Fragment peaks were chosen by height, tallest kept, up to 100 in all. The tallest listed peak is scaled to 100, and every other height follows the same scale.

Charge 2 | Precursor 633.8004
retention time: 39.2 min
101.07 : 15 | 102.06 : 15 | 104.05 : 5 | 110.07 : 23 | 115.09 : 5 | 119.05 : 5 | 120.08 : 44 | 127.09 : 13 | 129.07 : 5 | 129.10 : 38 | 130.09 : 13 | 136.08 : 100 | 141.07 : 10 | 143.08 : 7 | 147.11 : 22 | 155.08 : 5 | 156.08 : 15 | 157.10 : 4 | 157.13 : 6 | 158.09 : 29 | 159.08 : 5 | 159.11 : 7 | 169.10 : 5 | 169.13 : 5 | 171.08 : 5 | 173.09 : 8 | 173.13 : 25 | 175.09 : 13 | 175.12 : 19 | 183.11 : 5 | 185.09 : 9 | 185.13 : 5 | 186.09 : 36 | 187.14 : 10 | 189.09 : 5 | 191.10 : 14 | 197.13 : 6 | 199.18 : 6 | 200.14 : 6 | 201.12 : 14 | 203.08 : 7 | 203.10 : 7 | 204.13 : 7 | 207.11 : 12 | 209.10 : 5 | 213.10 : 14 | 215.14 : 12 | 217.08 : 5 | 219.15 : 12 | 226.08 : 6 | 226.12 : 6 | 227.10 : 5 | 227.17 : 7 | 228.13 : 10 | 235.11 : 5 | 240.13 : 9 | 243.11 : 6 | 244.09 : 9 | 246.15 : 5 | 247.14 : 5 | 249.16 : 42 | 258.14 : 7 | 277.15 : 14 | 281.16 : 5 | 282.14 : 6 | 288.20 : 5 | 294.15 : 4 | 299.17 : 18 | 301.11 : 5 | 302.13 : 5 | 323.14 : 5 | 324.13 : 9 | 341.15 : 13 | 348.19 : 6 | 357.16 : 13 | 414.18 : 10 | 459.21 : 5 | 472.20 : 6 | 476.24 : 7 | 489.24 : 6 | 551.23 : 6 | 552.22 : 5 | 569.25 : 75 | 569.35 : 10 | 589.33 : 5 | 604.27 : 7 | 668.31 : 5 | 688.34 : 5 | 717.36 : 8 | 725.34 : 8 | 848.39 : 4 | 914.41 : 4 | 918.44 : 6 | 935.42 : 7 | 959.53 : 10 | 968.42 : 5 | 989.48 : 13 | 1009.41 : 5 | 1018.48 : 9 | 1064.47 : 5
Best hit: NALNEGVPMQGH (confidence 0.99)
Formula: C52H83N17O18S | Monoisotopic mass: 1265.5823 Da | Share of listed intensity explained: 30% | Bonds covered: 9 of 11 | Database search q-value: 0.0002 | Protein match: Nuclear pore complex protein Nup205 (Nup205, Q8IQV9) | Organism: Drosophila melanogaster
Fragment annotation: 101.07 (immonium Q), 102.06 (immonium E), 104.05 (immonium M), 110.07 (immonium H), 156.08 (y1), 158.09 (a2), 186.09 (b2), 213.10 (y2), 281.16 (b3-H2O), 282.14 (b3-NH3), 299.17 (b3), 301.11 (int NEG), 323.14 (y3-H2O), 324.13 (y3-NH3), 341.15 (y3), 357.16 (int PMQ), 414.18 (int PMQG), 472.20 (y4), 552.22 (y5-NH3), 569.25 (y5), 668.31 (y6), 725.34 (y7), 968.42 (y9), 1064.47 (y10-NH3)

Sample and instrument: The sample was taken from Drosophila melanogaster. Protease used: trypsin. Mass spectrometer Q Exactive, fragmentation HCD.